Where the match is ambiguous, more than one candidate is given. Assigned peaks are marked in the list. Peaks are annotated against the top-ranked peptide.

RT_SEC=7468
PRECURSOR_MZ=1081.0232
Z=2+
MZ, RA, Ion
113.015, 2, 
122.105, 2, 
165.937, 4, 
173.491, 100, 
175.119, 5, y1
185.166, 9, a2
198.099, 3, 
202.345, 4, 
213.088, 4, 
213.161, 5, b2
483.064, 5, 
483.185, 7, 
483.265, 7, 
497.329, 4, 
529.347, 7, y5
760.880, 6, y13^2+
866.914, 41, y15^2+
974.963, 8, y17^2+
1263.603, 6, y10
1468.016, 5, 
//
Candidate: LVTDPDSGLC[Carboxymethyl]SHYWGAIIR (confidence 0.90)
Modified residues: carboxymethylation on C10; Matched intensity: 37%; Bond coverage: 6 of 18; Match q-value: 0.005; Taxon: Homo sapiens

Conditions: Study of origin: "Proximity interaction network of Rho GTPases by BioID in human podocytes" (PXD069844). The sample analysed here came from Homo sapiens. Conditions of this sample: material: immortalized podocytes, streptavidin pulldown; treatment: BioID bait Rac1; genotype: wild type. Protein cleavage by trypsin. Acquisition was done on Orbitrap Fusion.